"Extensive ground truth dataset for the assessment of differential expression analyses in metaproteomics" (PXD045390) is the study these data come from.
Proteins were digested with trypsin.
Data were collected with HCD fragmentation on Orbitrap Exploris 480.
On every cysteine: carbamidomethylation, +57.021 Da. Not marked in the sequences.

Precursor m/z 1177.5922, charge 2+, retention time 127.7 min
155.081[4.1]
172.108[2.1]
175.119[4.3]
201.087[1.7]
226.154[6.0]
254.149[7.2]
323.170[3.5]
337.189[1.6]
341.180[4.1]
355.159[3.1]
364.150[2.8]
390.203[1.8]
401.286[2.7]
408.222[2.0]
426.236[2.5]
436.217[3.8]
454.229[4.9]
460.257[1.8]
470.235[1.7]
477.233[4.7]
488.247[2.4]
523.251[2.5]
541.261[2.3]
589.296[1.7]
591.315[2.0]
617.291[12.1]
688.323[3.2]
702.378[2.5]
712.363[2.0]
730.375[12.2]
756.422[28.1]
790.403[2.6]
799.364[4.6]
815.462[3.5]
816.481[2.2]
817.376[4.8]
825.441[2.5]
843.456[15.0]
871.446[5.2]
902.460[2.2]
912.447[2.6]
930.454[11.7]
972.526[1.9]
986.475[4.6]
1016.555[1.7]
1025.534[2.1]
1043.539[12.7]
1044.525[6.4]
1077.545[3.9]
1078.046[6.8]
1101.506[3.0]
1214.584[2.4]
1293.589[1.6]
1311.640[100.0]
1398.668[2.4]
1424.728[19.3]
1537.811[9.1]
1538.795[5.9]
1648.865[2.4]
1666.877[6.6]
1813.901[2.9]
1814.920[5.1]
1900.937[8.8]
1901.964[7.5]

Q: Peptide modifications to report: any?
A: Modifications to report: none.

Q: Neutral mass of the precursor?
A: 2353.170 Da, found by subtracting 1.00728 from the m/z and multiplying the difference by 2.

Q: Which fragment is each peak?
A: 155.08 = PG internal; 175.12 = y1; 201.09 = b2; 254.15 = PGV internal; 341.18 = PGVS internal; 355.16 = b4; 364.15 = SFE internal; 390.20 = FEL internal; 401.29 = y3; 426.24 = a5; 436.22 = b5-18; 454.23 = b5; 477.23 = SFEL internal; 488.25 = PGVSF internal; 523.25 = b6-18; 541.26 = b6; 617.29 = PGVSFE internal; 688.32 = b7; 756.42 = y6; 799.36 = b8-18; 817.38 = b8; 871.45 = y7; 902.46 = a9; 912.45 = b9-18; 930.45 = b9; 986.48 = y8; 1025.53 = b10-18; 1043.54 = b10; 1077.55 = y19(2+); 1078.05 = y19(2+)+i; 1101.51 = y9; 1214.58 = y10; 1311.64 = y11; 1424.73 = y12; 1537.81 = y13; 1813.90 = y15; 1900.94 = y16

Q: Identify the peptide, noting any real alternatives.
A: EAPGVSFELLPLDDDPEELLR
Match probability: 0.99